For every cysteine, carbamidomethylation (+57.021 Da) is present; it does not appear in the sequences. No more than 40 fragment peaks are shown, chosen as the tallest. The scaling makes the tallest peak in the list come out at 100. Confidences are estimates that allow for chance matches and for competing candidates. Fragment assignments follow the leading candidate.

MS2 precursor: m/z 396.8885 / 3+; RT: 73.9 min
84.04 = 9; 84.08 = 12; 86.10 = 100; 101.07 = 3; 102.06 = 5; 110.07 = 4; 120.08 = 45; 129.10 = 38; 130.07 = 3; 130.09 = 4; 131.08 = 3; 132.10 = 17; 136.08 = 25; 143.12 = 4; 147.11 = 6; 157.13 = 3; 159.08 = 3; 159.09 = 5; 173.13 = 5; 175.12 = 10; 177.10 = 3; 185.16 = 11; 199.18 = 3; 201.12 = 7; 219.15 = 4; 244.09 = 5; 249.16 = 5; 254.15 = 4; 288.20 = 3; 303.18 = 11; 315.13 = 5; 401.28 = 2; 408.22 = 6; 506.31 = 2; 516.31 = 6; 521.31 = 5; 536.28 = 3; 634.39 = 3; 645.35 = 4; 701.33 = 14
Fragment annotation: immonium Q-NH3 (84.04), immonium K-NH3 (84.08), immonium L/I (86.10), immonium Q (101.07), immonium F (120.08), immonium W (159.09), y1 (175.12), a2 (185.16), internal DQ (244.09), y2 (303.18), y5 (701.33)
Candidate peptides:
1. LVFKPWDQR, probability 0.80
2. none of these, probability 0.20

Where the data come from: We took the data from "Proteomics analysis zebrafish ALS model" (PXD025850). The biological material was derived from Danio rerio. Proteomics of 6 day old zebrafish larvae comparing a stable C9orf72 knockdown line (C9-miR, synthetic miRNA) with wild-type siblings. The study asks how reduced C9orf72 function alters the larval proteome in an ALS/FTD model. Sample details: material: whole larvae; time: 6 days post fertilization. Protein cleavage by trypsin. Measured on Q Exactive.